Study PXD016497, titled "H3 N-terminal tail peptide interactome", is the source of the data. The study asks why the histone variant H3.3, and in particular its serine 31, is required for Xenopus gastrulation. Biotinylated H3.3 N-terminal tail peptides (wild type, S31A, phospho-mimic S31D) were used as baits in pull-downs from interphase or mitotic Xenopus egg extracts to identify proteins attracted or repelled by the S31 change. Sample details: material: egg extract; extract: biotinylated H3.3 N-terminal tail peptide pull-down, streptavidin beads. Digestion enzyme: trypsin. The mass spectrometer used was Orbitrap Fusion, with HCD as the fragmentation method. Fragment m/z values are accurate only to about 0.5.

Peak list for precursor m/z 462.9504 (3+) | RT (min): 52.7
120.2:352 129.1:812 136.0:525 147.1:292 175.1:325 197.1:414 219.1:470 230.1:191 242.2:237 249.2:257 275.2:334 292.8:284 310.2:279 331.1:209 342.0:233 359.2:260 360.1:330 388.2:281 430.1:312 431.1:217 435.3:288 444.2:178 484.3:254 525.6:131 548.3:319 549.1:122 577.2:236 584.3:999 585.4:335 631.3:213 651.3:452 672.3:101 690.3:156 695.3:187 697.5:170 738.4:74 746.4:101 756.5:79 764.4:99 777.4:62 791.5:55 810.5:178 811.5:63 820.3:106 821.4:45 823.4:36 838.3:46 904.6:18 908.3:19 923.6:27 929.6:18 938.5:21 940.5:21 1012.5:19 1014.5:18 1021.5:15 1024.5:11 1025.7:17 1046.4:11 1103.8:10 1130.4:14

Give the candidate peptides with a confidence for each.
FVDSQLLPVIKK
Posterior probability: 99%
Close rivals: n/a

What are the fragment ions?
120.2 [Imm-F], 129.1 [y1-H2O], 147.1 [y1], 219.1 [a2], 275.2 [y2], 292.8 [y5++], 388.2 [y3], 577.2 [b5], 584.3 [y5], 585.4 [y5 isotope], 672.3 [b6-H2O], 690.3 [b6], 697.5 [y6], 810.5 [y7], 811.5 [y7 isotope], 938.5 [y8], 1025.7 [y9]